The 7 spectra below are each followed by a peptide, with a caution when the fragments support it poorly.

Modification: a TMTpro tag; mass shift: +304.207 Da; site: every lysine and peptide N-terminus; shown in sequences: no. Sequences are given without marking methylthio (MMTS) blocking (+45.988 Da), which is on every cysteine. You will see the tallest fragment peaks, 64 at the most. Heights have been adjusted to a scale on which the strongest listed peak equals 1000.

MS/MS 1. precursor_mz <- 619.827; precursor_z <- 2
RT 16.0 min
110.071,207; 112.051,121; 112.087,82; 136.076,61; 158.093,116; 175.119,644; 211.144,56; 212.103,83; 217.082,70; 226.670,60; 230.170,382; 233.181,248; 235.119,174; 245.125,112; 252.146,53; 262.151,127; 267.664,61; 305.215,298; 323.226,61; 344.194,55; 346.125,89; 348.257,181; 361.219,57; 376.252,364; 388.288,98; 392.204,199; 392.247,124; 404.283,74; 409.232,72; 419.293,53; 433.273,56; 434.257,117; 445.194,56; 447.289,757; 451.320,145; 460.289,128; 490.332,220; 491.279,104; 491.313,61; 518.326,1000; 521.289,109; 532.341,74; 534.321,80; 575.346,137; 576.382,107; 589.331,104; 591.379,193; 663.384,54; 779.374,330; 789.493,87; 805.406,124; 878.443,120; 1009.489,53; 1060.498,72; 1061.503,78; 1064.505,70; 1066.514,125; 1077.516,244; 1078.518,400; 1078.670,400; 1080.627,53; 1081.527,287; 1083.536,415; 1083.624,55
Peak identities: 175.119 (y1), 262.151 (y2), 361.219 (y3), 460.289 (y4), 589.331 (y5), 805.406 (y7), 434.257 (b1), 521.289 (b2), 779.374 (b4), 878.443 (b5), 158.093 (y1-NH3), 245.125 (y2-NH3), 344.194 (y3-NH3), 112.087 (Imm-R-NH3), 305.215 (tag ion)
Best hit: ESEEVVSR (confident, 99%)

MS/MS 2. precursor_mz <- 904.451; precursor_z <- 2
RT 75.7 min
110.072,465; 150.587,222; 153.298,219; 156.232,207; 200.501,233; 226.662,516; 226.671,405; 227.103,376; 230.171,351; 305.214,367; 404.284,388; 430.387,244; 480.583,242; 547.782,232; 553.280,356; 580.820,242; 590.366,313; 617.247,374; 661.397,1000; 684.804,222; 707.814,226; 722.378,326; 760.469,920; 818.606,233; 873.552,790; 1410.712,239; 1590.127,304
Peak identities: 404.284 (b1), 590.366 (b2), 661.397 (b3), 760.469 (b4), 873.552 (b5), 305.214 (tag ion)
Best hit: VWAVLPSSPEACGAA (leaning, 80%)

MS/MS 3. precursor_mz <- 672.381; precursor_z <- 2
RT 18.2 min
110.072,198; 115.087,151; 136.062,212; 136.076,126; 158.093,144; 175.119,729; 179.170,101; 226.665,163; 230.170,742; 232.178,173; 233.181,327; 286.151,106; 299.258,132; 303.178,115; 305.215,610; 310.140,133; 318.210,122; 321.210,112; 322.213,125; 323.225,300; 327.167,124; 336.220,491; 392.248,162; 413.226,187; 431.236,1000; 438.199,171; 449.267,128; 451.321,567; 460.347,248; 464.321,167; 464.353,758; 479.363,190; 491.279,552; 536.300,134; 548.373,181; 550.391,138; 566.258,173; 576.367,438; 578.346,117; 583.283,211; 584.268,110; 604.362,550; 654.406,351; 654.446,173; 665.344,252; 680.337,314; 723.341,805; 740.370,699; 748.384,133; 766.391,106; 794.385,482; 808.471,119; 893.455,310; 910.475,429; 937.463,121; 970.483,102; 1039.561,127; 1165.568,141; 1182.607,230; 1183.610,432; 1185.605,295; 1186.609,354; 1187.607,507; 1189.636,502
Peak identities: 451.321 (y1), 550.391 (y2), 808.471 (y4), 392.248 (b1), 449.267 (b2), 536.300 (b3), 665.344 (b4), 794.385 (b5), 893.455 (b6), 766.391 (a5), 305.215 (tag ion)
Best hit: SGSEEVK (leaning, 80%)

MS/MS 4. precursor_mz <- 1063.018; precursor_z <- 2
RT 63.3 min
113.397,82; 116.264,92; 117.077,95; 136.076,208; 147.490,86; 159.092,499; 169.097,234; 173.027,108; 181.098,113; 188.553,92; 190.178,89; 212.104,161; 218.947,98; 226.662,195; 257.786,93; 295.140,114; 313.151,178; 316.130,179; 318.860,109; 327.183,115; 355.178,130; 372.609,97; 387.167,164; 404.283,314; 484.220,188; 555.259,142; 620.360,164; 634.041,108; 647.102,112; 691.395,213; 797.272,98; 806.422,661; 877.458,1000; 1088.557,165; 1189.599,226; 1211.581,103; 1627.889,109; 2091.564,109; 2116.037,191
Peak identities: 404.283 (b1), 620.360 (b3), 691.395 (b4), 806.422 (b5), 877.458 (b6), 1088.557 (b8), 1189.599 (b9), 169.097 (internal-AP), 212.104 (internal-PN), 295.140 (internal-PNT-H2O), 313.151 (internal-PNT), 316.130 (internal-WE), 355.178 (internal-PAW), 387.167 (internal-AWE), 484.220 (internal-PAWE), 555.259 (internal-PAWEA), 136.076 (Imm-Y), 159.092 (Imm-W)
Best hit: VTDADAPNTPAWEAVYT (fairly confident, 90%)

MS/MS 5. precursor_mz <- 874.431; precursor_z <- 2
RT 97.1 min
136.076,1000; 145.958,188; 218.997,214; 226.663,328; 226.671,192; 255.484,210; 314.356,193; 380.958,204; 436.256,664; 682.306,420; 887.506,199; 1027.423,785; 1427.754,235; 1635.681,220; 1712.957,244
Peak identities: 436.256 (b1), 682.306 (b3), 1027.423 (b6), 136.076 (Imm-Y)
Best hit: MPCTEDYLSLIL (leaning, 75%)

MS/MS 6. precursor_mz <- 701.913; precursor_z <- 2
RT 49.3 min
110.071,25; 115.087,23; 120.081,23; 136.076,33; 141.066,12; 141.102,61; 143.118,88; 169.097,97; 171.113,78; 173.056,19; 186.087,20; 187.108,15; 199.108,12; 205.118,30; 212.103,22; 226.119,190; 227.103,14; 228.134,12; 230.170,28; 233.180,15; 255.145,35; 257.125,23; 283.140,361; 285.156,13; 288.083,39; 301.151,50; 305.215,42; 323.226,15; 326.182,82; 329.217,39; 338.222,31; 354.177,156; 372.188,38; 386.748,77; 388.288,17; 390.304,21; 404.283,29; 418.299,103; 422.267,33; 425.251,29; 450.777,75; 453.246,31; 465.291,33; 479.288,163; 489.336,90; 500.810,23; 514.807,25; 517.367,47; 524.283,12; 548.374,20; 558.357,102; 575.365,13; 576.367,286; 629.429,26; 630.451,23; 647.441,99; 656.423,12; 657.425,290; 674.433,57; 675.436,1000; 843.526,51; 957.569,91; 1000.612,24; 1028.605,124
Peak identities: 205.118 (y2), 418.299 (b1), 489.336 (b2), 576.367 (b3), 675.436 (b4), 843.526 (b6), 957.569 (b8), 1028.605 (b9), 187.108 (y2-H2O), 558.357 (b3-H2O), 657.425 (b4-H2O), 390.304 (a1), 548.374 (a3), 647.441 (a4), 1000.612 (a9), 141.102 (internal-PA-CO), 143.118 (internal-AV-CO), 169.097 (internal-PA), 171.113 (internal-AV), 186.087 (internal-AGG), 226.119 (internal-PAG), 228.134 (internal-GAV), 257.125 (internal-AGGA), 283.140 (internal-PAGG), 285.156 (internal-GGAV), 354.177 (internal-PAGGA), 453.246 (internal-PAGGAV), 305.215 (tag ion)
Best hit: LASVPAGGAVAVS (confident, 99%)

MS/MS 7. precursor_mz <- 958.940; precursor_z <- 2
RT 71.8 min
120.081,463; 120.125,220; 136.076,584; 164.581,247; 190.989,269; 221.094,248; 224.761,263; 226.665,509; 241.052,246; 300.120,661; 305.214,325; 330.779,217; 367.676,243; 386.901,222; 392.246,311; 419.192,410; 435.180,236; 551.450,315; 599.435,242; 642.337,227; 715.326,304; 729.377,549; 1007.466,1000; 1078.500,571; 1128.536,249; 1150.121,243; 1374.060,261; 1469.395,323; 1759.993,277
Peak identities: 392.246 (b1), 642.337 (b3), 729.377 (b4), 1007.466 (b6), 1078.500 (b7), 300.120 (internal-PSD), 120.081 (Imm-F), 136.076 (Imm-Y), 305.214 (tag ion)
Best hit: SSYSYDAPSDFINF (leaning, 75%)

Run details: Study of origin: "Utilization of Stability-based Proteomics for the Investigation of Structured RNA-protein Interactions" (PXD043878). This sample is of Homo sapiens origin. The sample: strain: LNCaP; material: nuclear lysate. Cleavage enzyme: trypsin. Spectra from Orbitrap Exploris 480, fragmentation method HCD.